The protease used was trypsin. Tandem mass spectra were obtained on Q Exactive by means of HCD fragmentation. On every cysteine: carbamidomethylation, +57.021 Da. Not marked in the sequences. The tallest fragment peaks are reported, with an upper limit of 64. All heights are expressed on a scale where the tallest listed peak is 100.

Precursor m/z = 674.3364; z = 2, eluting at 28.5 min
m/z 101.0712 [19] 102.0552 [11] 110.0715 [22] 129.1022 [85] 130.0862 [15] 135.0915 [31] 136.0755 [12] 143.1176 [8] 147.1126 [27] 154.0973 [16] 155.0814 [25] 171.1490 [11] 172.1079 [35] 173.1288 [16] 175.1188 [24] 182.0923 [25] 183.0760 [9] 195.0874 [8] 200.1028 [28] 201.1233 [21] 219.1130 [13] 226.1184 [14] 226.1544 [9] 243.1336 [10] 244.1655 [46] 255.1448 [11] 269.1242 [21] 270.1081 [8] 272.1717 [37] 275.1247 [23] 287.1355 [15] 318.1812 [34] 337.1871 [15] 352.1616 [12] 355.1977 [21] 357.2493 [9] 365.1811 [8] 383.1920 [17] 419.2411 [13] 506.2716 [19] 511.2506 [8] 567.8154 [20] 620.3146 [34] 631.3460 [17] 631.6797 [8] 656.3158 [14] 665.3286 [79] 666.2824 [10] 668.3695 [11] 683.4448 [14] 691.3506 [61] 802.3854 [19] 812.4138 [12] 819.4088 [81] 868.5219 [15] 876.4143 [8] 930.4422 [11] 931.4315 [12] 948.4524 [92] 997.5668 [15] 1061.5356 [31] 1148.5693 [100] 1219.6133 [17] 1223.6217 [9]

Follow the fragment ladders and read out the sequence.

A precursor at m/z 674.3364 with charge 2+ means a neutral mass of 1346.658 Da.

y ladder as read from the C-terminus, with water plus a proton (19.018) as the base:
y1 175.1188: +156.1010 = R
y2 272.1717: +97.0529 = P
y3 419.2411: +147.0694 = F
y4 506.2716: +87.0305 = S
y5 620.3146: +114.0430 = N
y6 691.3506: +71.0360 = A
y7 819.4088: +128.0582 = Q
y8 948.4524: +129.0436 = E
y9 1061.5356: +113.0832 = L/I
y10 1148.5693: +87.0337 = S
y11 1219.6133: +71.0440 = A
From the last y ion to the intact peptide (MH+): 128.05 = Q

The b ions, taken from the N-terminus, build up from a proton (1.007):
b2 200.1028: +199.0955 = perhaps A + Q (order unknown)
b3 287.1355: +87.0327 = S

Answer: the peptide is QASLEQANSFPR, with calculated mass 1346.658 Da. The mass differences alone cannot distinguish L from I.

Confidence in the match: confident
Fragment ions: 175.12 [y1]; 272.17 [y2]; 419.24 [y3]; 506.27 [y4]; 620.31 [y5]; 691.35 [y6]; 819.41 [y7]; 948.45 [y8]; 1061.54 [y9]; 1148.57 [y10]; 1219.61 [y11]; 200.10 [b2]; 287.14 [b3]; 255.14 [y2-NH3]; 802.39 [y7-NH3]; 930.44 [y8-H2O]; 931.43 [y8-NH3]; 182.09 [b2-H2O]; 183.08 [b2-NH3]; 269.12 [b3-H2O]; 270.11 [b3-NH3]; 383.19 [b4-NH3]; 511.25 [b5-H2O]; 101.07 [a1]; 172.11 [a2]; 665.33 [parent-H2O^2]; 173.13 [internal SL-CO]; 201.12 [internal SL]; 243.13 [internal LE]; 102.06 [E immonium]